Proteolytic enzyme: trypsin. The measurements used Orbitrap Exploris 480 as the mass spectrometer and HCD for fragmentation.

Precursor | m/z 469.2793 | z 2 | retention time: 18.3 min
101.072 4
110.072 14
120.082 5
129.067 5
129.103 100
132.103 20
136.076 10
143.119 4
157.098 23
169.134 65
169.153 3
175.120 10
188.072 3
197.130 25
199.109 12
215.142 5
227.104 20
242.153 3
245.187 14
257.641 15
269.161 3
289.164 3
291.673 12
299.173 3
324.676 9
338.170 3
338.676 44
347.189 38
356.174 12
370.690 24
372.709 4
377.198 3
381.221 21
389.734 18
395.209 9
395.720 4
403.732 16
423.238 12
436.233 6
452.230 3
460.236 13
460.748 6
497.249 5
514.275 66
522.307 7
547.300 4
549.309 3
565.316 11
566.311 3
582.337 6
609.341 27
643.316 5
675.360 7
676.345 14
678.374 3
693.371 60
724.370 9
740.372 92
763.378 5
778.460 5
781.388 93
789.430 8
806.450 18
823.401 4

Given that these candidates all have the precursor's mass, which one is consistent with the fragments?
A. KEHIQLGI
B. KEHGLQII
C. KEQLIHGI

B fits best. b and y ions matched in the spectrum: 4 for A, 9 for B and 3 for C.

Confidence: 98%
Fragment assignments: imm Q (101.072) | imm H (110.072) | y1 (132.103) | y2 (245.187) | internal-GLQ (299.173) | b6-NH3^2+ (338.676) | b6^2+ (347.189) | b3-H2O (377.198) | b3 (395.209) | b7^2+ (403.732) | internal-HGLQ (436.233) | b4 (452.230) | b5-H2O (547.300) | b5 (565.316) | b6-H2O (675.360) | b6-NH3 (676.345) | b6 (693.371) | a7 (778.460) | b7-NH3 (789.430) | b7 (806.450)